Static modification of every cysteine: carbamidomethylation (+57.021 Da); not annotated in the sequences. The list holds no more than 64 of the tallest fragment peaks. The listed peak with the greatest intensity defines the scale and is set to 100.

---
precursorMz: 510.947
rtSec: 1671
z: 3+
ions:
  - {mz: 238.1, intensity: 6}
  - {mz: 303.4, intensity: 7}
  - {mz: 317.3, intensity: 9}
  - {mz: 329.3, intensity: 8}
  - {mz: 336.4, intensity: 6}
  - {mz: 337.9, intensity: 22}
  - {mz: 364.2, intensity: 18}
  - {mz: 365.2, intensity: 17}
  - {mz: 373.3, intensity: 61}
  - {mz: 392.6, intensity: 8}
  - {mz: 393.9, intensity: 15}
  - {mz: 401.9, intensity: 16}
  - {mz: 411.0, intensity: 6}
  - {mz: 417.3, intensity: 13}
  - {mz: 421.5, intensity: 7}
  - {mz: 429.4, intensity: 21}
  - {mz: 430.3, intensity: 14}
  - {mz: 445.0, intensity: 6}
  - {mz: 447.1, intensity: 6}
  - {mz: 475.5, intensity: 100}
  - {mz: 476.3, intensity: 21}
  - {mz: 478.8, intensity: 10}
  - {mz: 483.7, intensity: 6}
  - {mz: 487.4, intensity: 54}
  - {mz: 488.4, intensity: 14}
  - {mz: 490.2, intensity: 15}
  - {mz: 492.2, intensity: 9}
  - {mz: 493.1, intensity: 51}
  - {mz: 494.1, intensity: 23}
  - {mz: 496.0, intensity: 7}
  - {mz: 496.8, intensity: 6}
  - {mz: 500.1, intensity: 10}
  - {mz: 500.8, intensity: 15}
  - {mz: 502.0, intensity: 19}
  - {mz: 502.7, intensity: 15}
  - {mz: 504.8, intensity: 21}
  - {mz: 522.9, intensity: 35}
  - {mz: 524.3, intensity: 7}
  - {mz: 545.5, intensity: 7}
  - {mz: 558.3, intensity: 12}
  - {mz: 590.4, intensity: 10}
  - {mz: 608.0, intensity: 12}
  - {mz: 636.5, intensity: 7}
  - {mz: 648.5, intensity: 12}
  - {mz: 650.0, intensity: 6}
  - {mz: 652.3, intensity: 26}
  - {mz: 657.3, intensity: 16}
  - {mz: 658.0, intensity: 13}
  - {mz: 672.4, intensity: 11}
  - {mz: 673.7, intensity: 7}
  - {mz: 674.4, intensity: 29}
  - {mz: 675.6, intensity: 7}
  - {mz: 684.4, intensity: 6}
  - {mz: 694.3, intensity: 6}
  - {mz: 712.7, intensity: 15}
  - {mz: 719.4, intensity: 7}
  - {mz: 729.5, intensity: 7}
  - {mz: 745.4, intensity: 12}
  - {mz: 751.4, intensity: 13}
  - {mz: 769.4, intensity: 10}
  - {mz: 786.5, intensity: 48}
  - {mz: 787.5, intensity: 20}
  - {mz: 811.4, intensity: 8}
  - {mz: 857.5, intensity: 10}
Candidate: RLM(ox)QEAGGNAGLVAK [very strong]
Chemical formula: C63H111N21O21S | Calculated monoisotopic mass: 1529.7984 Da | Bond coverage: 8 of 14 | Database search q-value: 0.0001
Interpreted peaks: y3 317.3 | b5 2+ 337.9 | b6 2+ 373.3 | y9 2+ 393.9 | b7 2+ 401.9 | b3 417.3 | y10 2+ 429.4 | y5 487.4 | y5 M+1 488.4 | b10 2+ 522.9 | b4 545.5 | y6 or y12 2+ 558.3 | b12 2+ 608.0 | b13-H2O 2+ 648.5 | b13 2+ or b5-NH3 657.3 | y7 672.4 | b5 674.4 | b5 M+1 675.6 | y8 729.5 | b6 745.4 | y9 786.5 | y9 M+1 787.5 | y10 857.5

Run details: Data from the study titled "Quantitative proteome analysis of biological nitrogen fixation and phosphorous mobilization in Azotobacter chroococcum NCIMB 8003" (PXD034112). Sample details: organism: Azotobacter chroococcum; strain: NCIMB 8003; material: cells. Enzyme used for proteolysis: trypsin. Instrument: Orbitrap Fusion (fragmentation by CID). Fragments were measured at unit resolution, so match them within 0.5 m/z.